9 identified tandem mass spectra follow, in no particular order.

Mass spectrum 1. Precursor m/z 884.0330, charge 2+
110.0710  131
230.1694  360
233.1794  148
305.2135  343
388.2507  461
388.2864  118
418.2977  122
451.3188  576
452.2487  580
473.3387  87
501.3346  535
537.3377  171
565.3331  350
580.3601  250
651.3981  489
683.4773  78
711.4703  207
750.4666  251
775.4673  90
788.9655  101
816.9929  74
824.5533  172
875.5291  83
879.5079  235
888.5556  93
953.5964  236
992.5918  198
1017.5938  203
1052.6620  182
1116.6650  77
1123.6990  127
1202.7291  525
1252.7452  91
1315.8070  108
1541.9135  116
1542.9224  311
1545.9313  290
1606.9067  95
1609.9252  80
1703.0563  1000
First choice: [TMTpro]-M[Oxidation]LPLLEVAEK[TMTpro]
Confidence: confident, 99%
Protein: Olfactomedin-like protein 3 (Olfml3, Q8BK62); Neutral mass: 1766.051 Da; Residues whose order the peaks leave open: P3-L4
Peak assignments:
305.2135,whole tag
451.3188,y1
452.2487,b1
501.3346,b2-CH4SO
537.3377,a2
565.3331,b2
580.3601,y2
651.3981,y3
711.4703,b4-CH4SO
750.4666,y4
775.4673,b4
824.5533,b5-CH4SO
879.5079,y5
888.5556,b5
953.5964,b6-CH4SO
992.5918,y6
1017.5938,b6
1052.6620,b7-CH4SO
1116.6650,b7
1123.6990,b8-CH4SO
1202.7291,y8
1252.7452,b9-CH4SO
1315.8070,y9

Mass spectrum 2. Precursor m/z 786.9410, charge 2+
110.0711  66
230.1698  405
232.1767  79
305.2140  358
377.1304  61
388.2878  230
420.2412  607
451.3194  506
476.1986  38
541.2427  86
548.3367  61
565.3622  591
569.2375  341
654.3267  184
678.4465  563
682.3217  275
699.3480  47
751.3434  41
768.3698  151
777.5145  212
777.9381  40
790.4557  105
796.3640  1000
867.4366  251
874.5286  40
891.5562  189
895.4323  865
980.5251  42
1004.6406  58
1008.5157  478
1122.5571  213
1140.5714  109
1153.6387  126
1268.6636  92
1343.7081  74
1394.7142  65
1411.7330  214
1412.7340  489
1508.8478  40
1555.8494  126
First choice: [+304.2071]-DC[+45.9877]LNVLNK[+304.2071]
Confidence: fairly confident, 90%
Protein: Prefoldin subunit 5 (Pfdn5, Q9WU28); Neutral mass: 1571.867 Da
Peak assignments:
305.2140,whole tag
377.1304,int. C[+45.9877]LN
420.2412,b1
451.3194,y1
476.1986,int. C[+45.9877]LNV
541.2427,a2
548.3367,y2-NH3
565.3622,y2
569.2375,b2
654.3267,a3
678.4465,y3
682.3217,b3
768.3698,a4
777.5145,y4
777.9381,parent-H2O(2+)
796.3640,b4
867.4366,a5
874.5286,y5-NH3
891.5562,y5
895.4323,b5
980.5251,a6
1004.6406,y6
1008.5157,b6
1122.5571,b7
1153.6387,y7

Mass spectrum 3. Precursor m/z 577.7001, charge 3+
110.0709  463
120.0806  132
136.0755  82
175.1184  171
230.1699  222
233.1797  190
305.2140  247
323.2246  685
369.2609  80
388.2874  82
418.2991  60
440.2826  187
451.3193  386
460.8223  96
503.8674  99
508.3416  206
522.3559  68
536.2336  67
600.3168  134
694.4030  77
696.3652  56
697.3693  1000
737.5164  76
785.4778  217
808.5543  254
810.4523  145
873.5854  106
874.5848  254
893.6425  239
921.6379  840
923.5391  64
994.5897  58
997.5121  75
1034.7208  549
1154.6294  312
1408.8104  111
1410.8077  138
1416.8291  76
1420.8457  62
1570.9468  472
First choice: [+304.2071]-K[+304.2071]ALIPC[+45.9877]K[+304.2071]
Confidence: fairly confident, 90%
Protein: Mammalian ependymin-related protein 1 (Epdr1, Q99M71); Neutral mass: 1730.078 Da
Peak assignments:
305.2140,whole tag
369.2609,b1(2+)
451.3193,y1
600.3168,y2
697.3693,y3
737.5164,b1
808.5543,b2
810.4523,y4
893.6425,a3
921.6379,b3
923.5391,y5
1034.7208,b4

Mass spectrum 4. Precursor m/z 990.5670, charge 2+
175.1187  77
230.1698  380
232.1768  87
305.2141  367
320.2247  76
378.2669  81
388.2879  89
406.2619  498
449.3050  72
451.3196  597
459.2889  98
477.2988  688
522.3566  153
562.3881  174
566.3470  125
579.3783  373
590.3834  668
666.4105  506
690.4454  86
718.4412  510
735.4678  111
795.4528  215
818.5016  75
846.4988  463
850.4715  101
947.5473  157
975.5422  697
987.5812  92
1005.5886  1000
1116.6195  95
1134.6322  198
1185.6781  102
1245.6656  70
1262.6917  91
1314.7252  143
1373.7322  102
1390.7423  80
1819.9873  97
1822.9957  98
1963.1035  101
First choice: [TMTpro]-TAIQQEPLESGAK[TMTpro]
Confidence: confident, 99%
Protein: YLP motif-containing protein 1 (Ylpm1, Q9R0I7); Neutral mass: 1979.119 Da; Residues whose order the peaks leave open: P7-L8
Peak assignments:
305.2141,whole tag
378.2669,a1
406.2619,b1
449.3050,a2
451.3196,y1
459.2889,b2-H2O
477.2988,b2
522.3566,y2
562.3881,a3
579.3783,y3
590.3834,b3
666.4105,y4
690.4454,a4
718.4412,b4
795.4528,y5
818.5016,a5
846.4988,b5
947.5473,a6
975.5422,b6
987.5812,y7-H2O
1005.5886,y7
1116.6195,y8-H2O
1134.6322,y8
1185.6781,b8
1245.6656,y9-NH3
1262.6917,y9
1314.7252,b9
1373.7322,y10-NH3
1390.7423,y10

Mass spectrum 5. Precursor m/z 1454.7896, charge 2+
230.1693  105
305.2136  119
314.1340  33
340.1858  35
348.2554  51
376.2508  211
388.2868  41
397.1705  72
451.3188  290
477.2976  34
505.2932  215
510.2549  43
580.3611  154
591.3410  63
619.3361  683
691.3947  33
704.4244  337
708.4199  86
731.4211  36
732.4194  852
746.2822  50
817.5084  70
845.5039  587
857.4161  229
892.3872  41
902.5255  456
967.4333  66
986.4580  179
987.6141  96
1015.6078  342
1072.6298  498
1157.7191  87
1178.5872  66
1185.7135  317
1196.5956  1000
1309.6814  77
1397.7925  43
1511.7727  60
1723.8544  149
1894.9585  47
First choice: [+304.2071]-AENIIGLGLPDTTIPIEC[+45.9877]QEK[+304.2071]
Confidence: fairly confident, 90%
Protein: Titin (Ttn, A2ASS6); Neutral mass: 2907.565 Da
Peak assignments:
305.2136,whole tag
314.1340,int. PDT
340.1858,int. PIE
348.2554,a1
376.2508,b1
451.3188,y1
477.2976,a2
505.2932,b2
580.3611,y2
591.3410,a3
619.3361,b3
691.3947,y3-NH3
704.4244,a4
708.4199,y3
732.4194,b4
746.2822,int. PIEC[+45.9877]QE
817.5084,a5
845.5039,b5
857.4161,y4
902.5255,b6
986.4580,y5
987.6141,a7
1015.6078,b7
1072.6298,b8
1157.7191,a9
1178.5872,y7-H2O
1185.7135,b9
1196.5956,y7
1309.6814,y8
1397.7925,b11
1511.7727,y10
1723.8544,y12

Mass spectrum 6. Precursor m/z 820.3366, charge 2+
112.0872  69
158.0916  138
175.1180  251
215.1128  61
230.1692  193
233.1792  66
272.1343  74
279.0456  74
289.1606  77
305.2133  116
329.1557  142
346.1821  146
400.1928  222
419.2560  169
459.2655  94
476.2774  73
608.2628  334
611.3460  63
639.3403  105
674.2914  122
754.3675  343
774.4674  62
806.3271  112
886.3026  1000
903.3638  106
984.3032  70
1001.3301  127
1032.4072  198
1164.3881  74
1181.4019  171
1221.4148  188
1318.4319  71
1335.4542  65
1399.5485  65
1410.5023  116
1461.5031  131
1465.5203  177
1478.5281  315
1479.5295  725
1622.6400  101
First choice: [+304.2071]-NGYDC[+45.9877]EC[+45.9877]LGGGR
Confidence: fairly confident, 90%
Protein: 14 kDa phosphohistidine phosphatase (Phpt1, Q9DAK9); Neutral mass: 1638.659 Da
Peak assignments:
112.0872,imm. R-NH3
158.0916,y1-NH3
175.1180,y1
215.1128,y2-NH3
272.1343,y3-NH3
279.0456,int. C[+45.9877]E
289.1606,y3
305.2133,whole tag
329.1557,y4-NH3
346.1821,y4
419.2560,b1
459.2655,y5
476.2774,b2
608.2628,y6
611.3460,a3
639.3403,b3
754.3675,b4
886.3026,y8
903.3638,b5
984.3032,y9-NH3
1001.3301,y9
1032.4072,b6
1164.3881,y10
1181.4019,b7
1221.4148,y11

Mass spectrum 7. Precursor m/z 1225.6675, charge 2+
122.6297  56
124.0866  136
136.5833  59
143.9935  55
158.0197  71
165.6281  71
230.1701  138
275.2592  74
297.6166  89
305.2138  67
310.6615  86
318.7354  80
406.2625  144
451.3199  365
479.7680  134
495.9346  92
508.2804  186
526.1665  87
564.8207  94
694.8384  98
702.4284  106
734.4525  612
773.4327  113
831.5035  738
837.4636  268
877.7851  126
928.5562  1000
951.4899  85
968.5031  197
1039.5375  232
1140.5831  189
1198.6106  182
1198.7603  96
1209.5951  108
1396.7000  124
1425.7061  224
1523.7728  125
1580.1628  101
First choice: [TMTpro]-TQTTTMATGPEVPPPWK[TMTpro]
Confidence: confident, 99%
Protein: Titin (Ttn, A2ASS6); Neutral mass: 2449.320 Da; Residues whose order the peaks leave open: Q2-T5, G9-V12, P15-W16
Peak assignments:
305.2138,whole tag
406.2625,b1
451.3199,y1
734.4525,y3
831.5035,y4
837.4636,b5
928.5562,y5
968.5031,b6
1039.5375,b7
1140.5831,b8

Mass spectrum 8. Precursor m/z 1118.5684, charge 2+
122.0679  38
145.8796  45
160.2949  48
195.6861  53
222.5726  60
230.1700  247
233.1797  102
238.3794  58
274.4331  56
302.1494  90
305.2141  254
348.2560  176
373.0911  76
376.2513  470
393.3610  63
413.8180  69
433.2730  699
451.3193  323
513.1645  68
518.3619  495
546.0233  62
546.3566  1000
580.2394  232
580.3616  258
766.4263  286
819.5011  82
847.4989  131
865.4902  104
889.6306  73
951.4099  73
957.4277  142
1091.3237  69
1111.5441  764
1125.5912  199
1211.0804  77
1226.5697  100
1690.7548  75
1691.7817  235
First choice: [+304.2071]-AGLPGFYDPC[+45.9877]VGEEK[+304.2071]
Confidence: fairly confident, 90%
Protein: DnaJ homolog subfamily C member 11 (Dnajc11, Q5U458); Neutral mass: 2235.122 Da
Peak assignments:
302.1494,int. PGF
305.2141,whole tag
348.2560,a1
376.2513,b1
433.2730,b2
451.3193,y1
518.3619,a3
546.3566,b3
580.2394,int. PGFYD
580.3616,y2
766.4263,y4
819.5011,a6
847.4989,b6
865.4902,y5
1111.5441,y7
1125.5912,b8
1226.5697,y8

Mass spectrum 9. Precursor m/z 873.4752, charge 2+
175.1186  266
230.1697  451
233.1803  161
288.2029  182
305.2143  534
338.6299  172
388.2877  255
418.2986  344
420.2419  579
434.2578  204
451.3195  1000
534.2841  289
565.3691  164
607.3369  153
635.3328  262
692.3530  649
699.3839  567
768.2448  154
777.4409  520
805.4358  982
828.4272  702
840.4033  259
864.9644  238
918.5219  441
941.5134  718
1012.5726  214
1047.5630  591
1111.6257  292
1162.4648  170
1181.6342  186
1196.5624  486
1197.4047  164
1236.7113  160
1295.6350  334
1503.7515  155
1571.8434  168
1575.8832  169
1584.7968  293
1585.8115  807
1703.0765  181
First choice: [+304.2071]-DNTGILEC[+45.9877]VK[+304.2071]
Confidence: fairly confident, 90%
Protein: Mitochondrial outer membrane protein SLC25A46 (Slc25a46, Q9CQS4); Neutral mass: 1744.936 Da
Peak assignments:
305.2143,whole tag
420.2419,b1
451.3195,y1
534.2841,b2
607.3369,a3
635.3328,b3
692.3530,b4
699.3839,y3
777.4409,a5
805.4358,b5
828.4272,y4
864.9644,parent-NH3(2+)
918.5219,b6
941.5134,y5
1047.5630,b7
1111.6257,y7
1196.5624,b8
1295.6350,b9

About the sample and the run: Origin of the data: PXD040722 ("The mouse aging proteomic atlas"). Organism(s): Mus musculus. Peptides were produced with trypsin as the protease. The experiment used Orbitrap Fusion Lumos as its mass spectrometer.